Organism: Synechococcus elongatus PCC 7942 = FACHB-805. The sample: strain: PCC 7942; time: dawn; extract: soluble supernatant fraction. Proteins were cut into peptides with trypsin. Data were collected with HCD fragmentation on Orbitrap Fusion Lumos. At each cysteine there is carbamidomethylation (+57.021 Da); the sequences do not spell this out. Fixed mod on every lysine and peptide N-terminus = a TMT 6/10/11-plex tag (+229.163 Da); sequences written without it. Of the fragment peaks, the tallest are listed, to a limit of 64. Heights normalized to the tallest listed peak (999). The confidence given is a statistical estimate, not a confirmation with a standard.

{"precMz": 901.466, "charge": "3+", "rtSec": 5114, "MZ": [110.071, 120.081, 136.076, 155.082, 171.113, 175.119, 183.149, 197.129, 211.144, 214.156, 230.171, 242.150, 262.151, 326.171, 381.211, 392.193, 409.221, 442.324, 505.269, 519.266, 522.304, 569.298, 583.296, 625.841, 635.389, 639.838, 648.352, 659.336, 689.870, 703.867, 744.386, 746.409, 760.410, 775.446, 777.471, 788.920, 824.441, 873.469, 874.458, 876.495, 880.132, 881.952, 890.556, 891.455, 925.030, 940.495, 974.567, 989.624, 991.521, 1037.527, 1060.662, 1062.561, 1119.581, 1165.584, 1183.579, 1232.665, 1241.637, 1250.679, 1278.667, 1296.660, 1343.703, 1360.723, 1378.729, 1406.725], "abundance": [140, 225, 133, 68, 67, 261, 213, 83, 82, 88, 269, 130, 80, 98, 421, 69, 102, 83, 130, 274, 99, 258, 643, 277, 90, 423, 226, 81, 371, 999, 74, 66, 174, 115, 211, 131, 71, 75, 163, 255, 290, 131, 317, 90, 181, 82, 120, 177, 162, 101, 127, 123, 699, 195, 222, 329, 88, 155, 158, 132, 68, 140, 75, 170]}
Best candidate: YRPDFEQLQIGADTGM(+15.99)LLFSR
Confidence: firm
Lower-ranked matches: none close
Elemental formula: C118[13C]4H189N30[15N]O36S; Explained intensity: 70%; Bonds covered: 14 of 20; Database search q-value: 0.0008; Protein: Aminotransferase (Synpcc7942_2258, Q31KY1); Location: 173-193; Organism: Synechococcus elongatus; Measured neutral mass: 2701.376 Da
Labelled peaks: imm(F) at 120.08, imm(Y) at 136.08, internal-IG at 171.11, y1 at 175.12, internal-QL-CO at 214.16, cleaved tag at 230.17, internal-QL at 242.15, y2 at 262.15, b4 2+ at 381.21, y3-NH3 at 392.19, y3 at 409.22, b6 2+ at 519.27, y4 at 522.30, b7 2+ at 583.30, y5 at 635.39, b8 2+ at 639.84, b9 2+ at 703.87, b4-NH3 at 744.39, b10 2+ at 760.41, y7-CH4SO at 775.45, b11 2+ at 788.92, b12 2+ at 824.44, y8-CH4SO at 876.50, precursor-CH4SO 3+ at 880.13, b13 2+ at 881.95, b5-NH3 at 891.46, y8 at 940.50, y9-CH4SO at 991.52, b6 at 1037.53, y10-CH4SO at 1062.56, y11-CH4SO at 1119.58, b7 at 1165.58, y11 at 1183.58, y12-CH4SO at 1232.67, a8 at 1250.68, b8 at 1278.67, y12 at 1296.66, y13-CH4SO at 1360.72, a9 at 1378.73, b9 at 1406.73